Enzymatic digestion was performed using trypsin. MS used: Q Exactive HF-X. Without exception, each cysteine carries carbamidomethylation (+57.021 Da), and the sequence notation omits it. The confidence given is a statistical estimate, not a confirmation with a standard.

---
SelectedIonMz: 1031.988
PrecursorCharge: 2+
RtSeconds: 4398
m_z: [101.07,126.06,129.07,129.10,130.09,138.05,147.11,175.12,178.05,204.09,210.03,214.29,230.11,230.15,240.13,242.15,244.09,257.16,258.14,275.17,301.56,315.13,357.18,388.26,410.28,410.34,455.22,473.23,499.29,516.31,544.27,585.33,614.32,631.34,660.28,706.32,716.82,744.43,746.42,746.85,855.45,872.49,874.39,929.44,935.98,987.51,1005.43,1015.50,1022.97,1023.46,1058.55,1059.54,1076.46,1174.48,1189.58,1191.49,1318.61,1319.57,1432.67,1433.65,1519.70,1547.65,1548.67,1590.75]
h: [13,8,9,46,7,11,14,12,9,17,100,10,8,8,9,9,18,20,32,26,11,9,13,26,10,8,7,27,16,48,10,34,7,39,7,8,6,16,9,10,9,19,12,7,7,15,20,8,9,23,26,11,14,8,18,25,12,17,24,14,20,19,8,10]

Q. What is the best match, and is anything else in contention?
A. KTQDASNEMADQIDQLQK - near certain, 99%

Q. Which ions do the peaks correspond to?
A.
  101.07 imm. Q
  129.10 y1-H2O
  130.09 y1-NH3
  147.11 y1
  230.11 int TQ
  230.15 b2
  242.15 int QI
  244.09 int QD
  257.16 y2-H2O
  258.14 y2-NH3
  275.17 y2
  315.13 int QDA
  357.18 int DQI
  388.26 y3
  455.22 b4-H2O
  473.23 b4
  499.29 y4-NH3
  516.31 y4
  544.27 b5
  614.32 y5-NH3
  631.34 y5
  660.28 b12²⁺
  716.82 b13²⁺
  744.43 y6
  855.45 y7-NH3
  872.49 y7
  874.39 b8
  987.51 y8
  1005.43 b9
  1022.97 precursor-H2O²⁺
  1023.46 precursor-NH3²⁺
  1058.55 y9
  1076.46 b10
  1174.48 b11-NH3
  1189.58 y10
  1191.49 b11
  1318.61 y11
  1432.67 y12
  1519.70 y13
  1547.65 b14
  1590.75 y14

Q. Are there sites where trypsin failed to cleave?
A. Count: 1. Location: after K1.

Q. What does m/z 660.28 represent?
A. At m/z 660.28 the ion is b12²⁺, which denotes the first 12 residues (KTQDASNEMADQ), charge 2+.

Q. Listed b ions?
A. b2, b4, b5, b8, b9, b10, b11, b12, b13 and b14.